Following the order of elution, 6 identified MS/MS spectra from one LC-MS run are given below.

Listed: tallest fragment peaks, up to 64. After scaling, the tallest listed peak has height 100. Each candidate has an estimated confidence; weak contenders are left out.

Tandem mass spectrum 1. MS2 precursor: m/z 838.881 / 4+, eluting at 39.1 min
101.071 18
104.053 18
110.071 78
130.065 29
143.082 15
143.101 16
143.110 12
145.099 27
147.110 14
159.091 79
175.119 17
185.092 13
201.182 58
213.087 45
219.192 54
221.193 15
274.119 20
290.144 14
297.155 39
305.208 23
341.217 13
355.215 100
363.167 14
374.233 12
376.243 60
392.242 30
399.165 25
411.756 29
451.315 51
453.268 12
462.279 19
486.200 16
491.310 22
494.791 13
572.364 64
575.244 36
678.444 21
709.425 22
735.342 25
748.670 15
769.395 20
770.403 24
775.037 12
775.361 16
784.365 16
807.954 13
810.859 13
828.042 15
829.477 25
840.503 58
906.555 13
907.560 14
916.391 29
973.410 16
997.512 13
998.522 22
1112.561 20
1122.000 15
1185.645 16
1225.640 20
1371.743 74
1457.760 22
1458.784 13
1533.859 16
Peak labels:
* 101.071 = imm Q
* 104.053 = imm M
* 110.071 = imm H
* 159.091 = imm W
* 297.155 = internal PAQ
* 305.208 = tag ion
* 355.215 = b4²⁺
* 363.167 = y3
* 376.243 = b1
* 399.165 = internal PDW
* 411.756 = b5²⁺
* 453.268 = b6-H2O²⁺
* 462.279 = b6²⁺
* 572.364 = b3
* 575.244 = y5
* 709.425 = b4
* 735.342 = b18³⁺
* 784.365 = b19³⁺
* 828.042 = b20³⁺
Suggested sequence: (itraq8)-APVHITTGSAGC(cam)DENHDHFMPAQPDWSA [90%]
Peptide ends: one end was not made by the enzyme

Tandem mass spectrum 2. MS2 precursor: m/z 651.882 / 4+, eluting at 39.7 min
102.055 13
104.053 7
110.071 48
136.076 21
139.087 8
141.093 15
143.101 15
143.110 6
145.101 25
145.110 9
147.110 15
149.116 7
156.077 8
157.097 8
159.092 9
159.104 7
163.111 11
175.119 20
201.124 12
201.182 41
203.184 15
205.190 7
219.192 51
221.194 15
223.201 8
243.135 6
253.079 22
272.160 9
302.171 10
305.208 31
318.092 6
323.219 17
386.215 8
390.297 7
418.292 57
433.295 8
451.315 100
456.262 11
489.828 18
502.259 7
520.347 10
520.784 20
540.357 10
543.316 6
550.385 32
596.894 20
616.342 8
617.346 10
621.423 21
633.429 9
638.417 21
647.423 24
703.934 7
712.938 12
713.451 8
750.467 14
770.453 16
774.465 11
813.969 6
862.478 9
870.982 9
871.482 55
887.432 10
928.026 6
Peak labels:
* 102.055 = imm E
* 104.053 = imm M
* 318.092 = internal N(deam)SD
* 433.295 = b2²⁺
* 451.315 = y1
* 489.828 = b3²⁺
* 540.357 = b4²⁺
* 550.385 = y2
* 596.894 = b5²⁺
* 621.423 = y3
* 638.417 = b6-H2O²⁺
* 647.423 = b6²⁺
* 703.934 = b7-H2O²⁺
* 712.938 = b7²⁺
* 750.467 = y4
* 770.453 = b8²⁺
* 813.969 = b9²⁺
* 862.478 = b10-H2O²⁺
* 871.482 = b10²⁺
* 928.026 = b11²⁺
Suggested sequence: (itraq8)-K(itraq8)QITLTMN(deam)SDIEAVK(itraq8) [98%]
Protein: Beta-1,3-glucan-binding protein (C7M84_006714, A0A3R7PKG4)
Taxon: Penaeus vannamei

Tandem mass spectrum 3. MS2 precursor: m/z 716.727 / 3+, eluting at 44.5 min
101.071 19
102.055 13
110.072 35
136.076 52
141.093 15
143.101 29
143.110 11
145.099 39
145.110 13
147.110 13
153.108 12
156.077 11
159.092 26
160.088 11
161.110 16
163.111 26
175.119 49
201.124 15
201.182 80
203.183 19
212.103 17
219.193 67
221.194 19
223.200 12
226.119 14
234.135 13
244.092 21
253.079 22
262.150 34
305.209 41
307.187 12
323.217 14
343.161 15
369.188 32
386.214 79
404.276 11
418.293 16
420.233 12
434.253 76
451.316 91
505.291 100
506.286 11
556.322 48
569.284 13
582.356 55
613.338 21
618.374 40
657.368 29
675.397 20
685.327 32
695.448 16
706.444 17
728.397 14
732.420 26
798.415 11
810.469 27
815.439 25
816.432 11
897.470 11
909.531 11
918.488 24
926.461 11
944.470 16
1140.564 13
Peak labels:
* 101.071 = imm Q
* 102.055 = imm E
* 305.209 = tag ion
* 451.316 = y1
* 582.356 = y2
* 695.448 = y3
* 798.415 = b7
* 810.469 = y4
* 897.470 = b8
* 909.531 = y5
* 918.488 = y13²⁺
* 1140.564 = b10
Suggested sequence: LAQTQQQVNEVVDIMK(itraq8) [99%]
Protein: Putative vesicle-associated membrane protein 2 (C7M84_013146, A0A423SWS5)
Taxon: Penaeus vannamei

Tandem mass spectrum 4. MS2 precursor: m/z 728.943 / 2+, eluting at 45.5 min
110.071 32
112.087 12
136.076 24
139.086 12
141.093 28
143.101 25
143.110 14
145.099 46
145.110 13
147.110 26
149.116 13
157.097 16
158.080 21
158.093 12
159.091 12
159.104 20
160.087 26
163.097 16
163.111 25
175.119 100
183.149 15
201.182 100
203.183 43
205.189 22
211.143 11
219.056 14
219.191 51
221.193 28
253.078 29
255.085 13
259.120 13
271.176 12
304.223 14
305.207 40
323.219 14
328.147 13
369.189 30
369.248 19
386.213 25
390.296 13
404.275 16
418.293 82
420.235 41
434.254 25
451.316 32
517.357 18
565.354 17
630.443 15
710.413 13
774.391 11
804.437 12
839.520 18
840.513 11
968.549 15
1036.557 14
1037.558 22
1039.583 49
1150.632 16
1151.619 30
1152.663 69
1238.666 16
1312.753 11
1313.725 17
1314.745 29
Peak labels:
* 112.087 = imm R-NH3
* 158.093 = y1-NH3
* 175.119 = y1
* 369.189 = y3-NH3
* 386.213 = y3
* 390.296 = a1
* 418.293 = b1
* 968.549 = y9
* 1039.583 = y10
Suggested sequence: (itraq8)-LAEGGLLLPNR [99%]
Peptide ends: one end was not made by the enzyme

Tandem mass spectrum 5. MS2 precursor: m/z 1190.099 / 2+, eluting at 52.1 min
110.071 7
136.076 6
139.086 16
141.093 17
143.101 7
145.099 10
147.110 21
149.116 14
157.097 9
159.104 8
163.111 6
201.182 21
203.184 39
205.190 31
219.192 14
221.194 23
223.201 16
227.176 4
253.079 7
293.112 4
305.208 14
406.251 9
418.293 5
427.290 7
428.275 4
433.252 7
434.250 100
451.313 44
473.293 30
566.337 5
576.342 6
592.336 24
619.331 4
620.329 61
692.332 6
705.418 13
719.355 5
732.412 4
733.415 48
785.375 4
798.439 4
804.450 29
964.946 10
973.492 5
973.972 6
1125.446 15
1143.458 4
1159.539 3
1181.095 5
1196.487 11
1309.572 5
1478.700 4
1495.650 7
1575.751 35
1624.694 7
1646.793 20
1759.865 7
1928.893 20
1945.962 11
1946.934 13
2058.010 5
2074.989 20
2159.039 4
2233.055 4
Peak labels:
* 305.208 = tag ion
* 406.251 = a1
* 434.250 = b1
* 451.313 = y1
* 592.336 = a2
* 620.329 = b2
* 705.418 = a3
* 719.355 = y3
* 733.415 = b3
* 804.450 = b4
* 964.946 = y13-NH3²⁺
* 973.492 = y13²⁺
* 1181.095 = precursor-H2O²⁺
* 1478.700 = y9
* 1575.751 = y10
* 1646.793 = y11
* 1759.865 = y12
* 1928.893 = b13
* 1945.962 = y13
Suggested sequence: (itraq8)-EWIAPATC(cam)QWIMDK(itraq8) plus a sodium ion in place of a proton (+21.982 Da), site not determined [90%]
Protein: Carboxypeptidase A2-like (C7M84_015306, A0A423U9K3)
Taxon: Penaeus vannamei

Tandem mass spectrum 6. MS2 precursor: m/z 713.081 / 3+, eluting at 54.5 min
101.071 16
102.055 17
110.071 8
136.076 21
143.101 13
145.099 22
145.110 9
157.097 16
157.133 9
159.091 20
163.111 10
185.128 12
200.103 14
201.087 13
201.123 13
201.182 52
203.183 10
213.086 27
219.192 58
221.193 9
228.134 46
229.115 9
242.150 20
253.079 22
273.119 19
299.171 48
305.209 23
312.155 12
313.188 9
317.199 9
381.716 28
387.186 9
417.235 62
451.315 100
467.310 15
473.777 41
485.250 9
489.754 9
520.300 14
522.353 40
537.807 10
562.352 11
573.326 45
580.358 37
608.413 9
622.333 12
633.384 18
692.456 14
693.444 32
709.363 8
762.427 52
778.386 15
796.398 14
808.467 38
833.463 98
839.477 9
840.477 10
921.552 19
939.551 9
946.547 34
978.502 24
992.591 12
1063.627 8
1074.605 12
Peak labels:
* 101.071 = imm Q
* 102.055 = imm E
* 305.209 = tag ion
* 313.188 = internal ALQ
* 451.315 = y1
* 520.300 = b3
* 562.352 = y2-H2O
* 580.358 = y2
* 633.384 = b4
* 693.444 = y3
* 762.427 = b5
* 808.467 = y4
* 833.463 = b6
* 921.552 = y5
* 946.547 = b7
* 992.591 = y6
* 1063.627 = y7
* 1074.605 = b8
Suggested sequence: (itraq8)-GTGLEALQAALDLEK(itraq8) [99%]
Peptide ends: one end was not made by the enzyme

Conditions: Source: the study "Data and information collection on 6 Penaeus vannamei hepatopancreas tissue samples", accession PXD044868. The sample is from Penaeus vannamei. Experimental condition: material: hepatopancreas; treatment: white spot syndrome virus infection; time: 12 h post infection. Proteolysis was carried out with trypsin. The data come from Q Exactive HF.